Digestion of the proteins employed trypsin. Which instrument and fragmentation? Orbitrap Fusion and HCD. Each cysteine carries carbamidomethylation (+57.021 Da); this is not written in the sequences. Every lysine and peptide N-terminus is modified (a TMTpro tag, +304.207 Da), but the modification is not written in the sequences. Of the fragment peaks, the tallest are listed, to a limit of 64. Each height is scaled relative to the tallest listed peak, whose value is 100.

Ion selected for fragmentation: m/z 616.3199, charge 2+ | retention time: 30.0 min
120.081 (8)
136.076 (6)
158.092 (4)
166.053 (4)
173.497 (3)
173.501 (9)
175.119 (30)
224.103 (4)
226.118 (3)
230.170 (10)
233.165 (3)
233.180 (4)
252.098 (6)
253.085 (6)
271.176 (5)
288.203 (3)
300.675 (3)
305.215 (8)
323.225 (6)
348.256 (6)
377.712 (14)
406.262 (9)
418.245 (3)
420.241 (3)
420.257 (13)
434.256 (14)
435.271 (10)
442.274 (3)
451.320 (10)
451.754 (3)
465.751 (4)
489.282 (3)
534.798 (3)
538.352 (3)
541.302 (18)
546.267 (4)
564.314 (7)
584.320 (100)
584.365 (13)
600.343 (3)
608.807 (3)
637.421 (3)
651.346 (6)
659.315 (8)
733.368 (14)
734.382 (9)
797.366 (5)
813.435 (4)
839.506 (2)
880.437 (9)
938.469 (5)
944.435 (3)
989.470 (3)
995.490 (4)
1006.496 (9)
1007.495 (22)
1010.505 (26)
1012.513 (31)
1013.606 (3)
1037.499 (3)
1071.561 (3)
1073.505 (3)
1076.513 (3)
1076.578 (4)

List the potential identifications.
{"EM[+15.9949]SEFIR": "high, 99%"}

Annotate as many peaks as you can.
imm. F at 120.081, y1-17 at 158.092, y1 at 175.119, y2-17 at 271.176, y2 at 288.203, tag ion at 305.215, a1 at 406.262, y3-17 at 418.245, b1 at 434.256, y3 at 435.271, y4 at 564.314, parent-64^2 at 584.320, y5 at 651.346, b4-64 at 733.368, y6-64 at 734.382, b4 at 797.366, b5-64 at 880.437, b5 at 944.435

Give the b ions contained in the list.
b1, b4 and b5.